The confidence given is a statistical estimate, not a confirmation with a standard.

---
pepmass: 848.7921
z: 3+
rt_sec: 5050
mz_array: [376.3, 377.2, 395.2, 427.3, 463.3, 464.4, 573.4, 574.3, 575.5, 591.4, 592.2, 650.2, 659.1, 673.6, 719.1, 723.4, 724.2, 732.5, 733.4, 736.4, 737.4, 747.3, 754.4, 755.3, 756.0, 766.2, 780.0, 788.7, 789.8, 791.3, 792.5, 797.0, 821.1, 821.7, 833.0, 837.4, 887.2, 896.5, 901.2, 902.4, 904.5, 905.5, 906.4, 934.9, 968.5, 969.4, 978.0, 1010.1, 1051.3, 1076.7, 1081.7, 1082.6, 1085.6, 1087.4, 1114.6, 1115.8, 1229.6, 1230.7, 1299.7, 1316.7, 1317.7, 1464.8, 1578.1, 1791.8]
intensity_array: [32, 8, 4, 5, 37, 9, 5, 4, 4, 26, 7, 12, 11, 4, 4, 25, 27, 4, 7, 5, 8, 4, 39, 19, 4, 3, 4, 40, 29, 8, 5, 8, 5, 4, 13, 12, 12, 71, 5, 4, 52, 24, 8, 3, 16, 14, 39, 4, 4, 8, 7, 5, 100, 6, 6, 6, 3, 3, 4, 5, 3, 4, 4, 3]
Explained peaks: 376.3 -> y(1)+; 427.3 -> y(5)++; 463.3 -> y(2)+; 464.4 -> y(2)+ isotope; 573.4 -> y(3)-H2O+; 591.4 -> y(3)+; 592.2 -> y(3)+ isotope; 659.1 -> b(10)++; 723.4 -> b(11)-H2O++; 732.5 -> b(11)++; 736.4 -> y(4)-H2O+; 737.4 -> y(4)-NH3+; 754.4 -> y(4)+; 755.3 -> y(4)+ isotope; 780.0 -> b(12)-H2O++; 788.7 -> b(12)++; 791.3 -> b(5)+; 792.5 -> b(5)+ isotope; 821.1 -> y(12)++; 837.4 -> b(13)-H2O++; 887.2 -> b(14)-H2O++; 904.5 -> b(6)+; 905.5 -> b(6)+ isotope; 968.5 -> y(6)+; 978.0 -> b(15)++; 1081.7 -> y(7)+; 1082.6 -> y(7)+ isotope; 1114.6 -> b(8)+; 1229.6 -> b(9)+; 1230.7 -> b(9)+ isotope; 1316.7 -> b(10)+; 1317.7 -> b(10)+ isotope
Candidate: (tmt)-FLDGELPLDSFIDVYQSK(tmt)
How sure: firm
Other possibilities: none
Modifications: a TMT 6/10/11-plex tag on the N-terminus and a TMT 6/10/11-plex tag on K18; Formula: C113[13C]8H184N22[15N]2O35; Calculated monoisotopic mass: 2543.3565 Da; Cleavages seen: 12 of 17; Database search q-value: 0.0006; Source protein: Vacuolar protein sorting-associated protein 37B (VPS37B, Q9H9H4); Taxon: Homo sapiens; Neutral mass: 2543.354 Da; Residues whose order the peaks leave open: F1-E5, P7-L8

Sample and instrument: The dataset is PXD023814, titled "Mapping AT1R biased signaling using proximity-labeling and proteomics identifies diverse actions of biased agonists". Taxon: Homo sapiens. Conditions of this sample: material: cells (streptavidin-enriched proximity-labeled proteins); genotype: doxycycline-inducible AT1R-APEX overexpression; extract: biotin-streptavidin enrichment; method: TMT multiplexed labeling, Orbitrap. The sample was digested using trypsin. Fragmentation was carried out by CID. Low-resolution MS/MS; allow 0.5 m/z on fragment masses.